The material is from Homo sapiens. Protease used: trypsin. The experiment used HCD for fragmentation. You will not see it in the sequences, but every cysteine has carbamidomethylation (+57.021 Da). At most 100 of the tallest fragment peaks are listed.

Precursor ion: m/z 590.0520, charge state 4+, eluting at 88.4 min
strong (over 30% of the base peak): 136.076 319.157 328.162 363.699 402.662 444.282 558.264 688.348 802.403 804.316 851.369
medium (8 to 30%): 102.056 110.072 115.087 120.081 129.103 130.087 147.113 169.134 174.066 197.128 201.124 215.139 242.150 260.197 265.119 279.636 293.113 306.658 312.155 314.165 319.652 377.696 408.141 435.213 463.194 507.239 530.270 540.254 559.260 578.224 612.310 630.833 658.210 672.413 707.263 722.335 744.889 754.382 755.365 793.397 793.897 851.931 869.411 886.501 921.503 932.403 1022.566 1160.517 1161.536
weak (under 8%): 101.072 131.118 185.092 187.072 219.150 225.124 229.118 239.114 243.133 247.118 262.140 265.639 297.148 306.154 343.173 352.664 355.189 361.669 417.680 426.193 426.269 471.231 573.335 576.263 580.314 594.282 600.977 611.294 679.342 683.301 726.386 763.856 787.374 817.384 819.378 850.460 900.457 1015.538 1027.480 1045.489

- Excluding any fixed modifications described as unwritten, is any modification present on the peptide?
  No.

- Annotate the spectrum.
  147.113 y1 +K; 260.197 y2 +L; 444.282 y4 +PS; 850.460 y7 +KYD; 921.503 y8 +A; 580.314 y10++ +HT; 630.833 y11++ +T; 688.348 y12++ +D; 744.889 y13++ +I; 802.403 y14++ +D; 851.931 y15++ +V; 900.457 y16++ +P; 187.072 b2 +GE; 343.173 b3 +R; 471.231 b4 +Q; 558.264 b5 +S; 279.636 b5++; 328.162 b6++ +P; 754.382 b7 +V; 377.696 b7++; 869.411 b8 +D; 435.213 b8++; 129.103 y1-H2O; 130.087 y1-NH3; 426.269 y4-H2O; 679.342 y12-H2O++; 793.397 y14-H2O++; 793.897 y14-NH3++; 540.254 b5-H2O; 319.157 b6-H2O++; 319.652 b6-NH3++; 530.270 a5; 726.386 a7; 169.134 internal PV-CO; 185.092 internal SP; 197.128 internal PV; 201.124 internal SL; 229.118 internal DI; 239.114 internal TH; 312.155 internal PVD; 101.072 Q immonium; 102.056 E immonium; 110.072 H immonium; 136.076 Y immonium

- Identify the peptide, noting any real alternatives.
  #1 GERQSPVDIDTHTAKYDPSLK - high

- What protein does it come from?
  Carbonic anhydrase 2 (CA2, P00918), residues 25 to 45.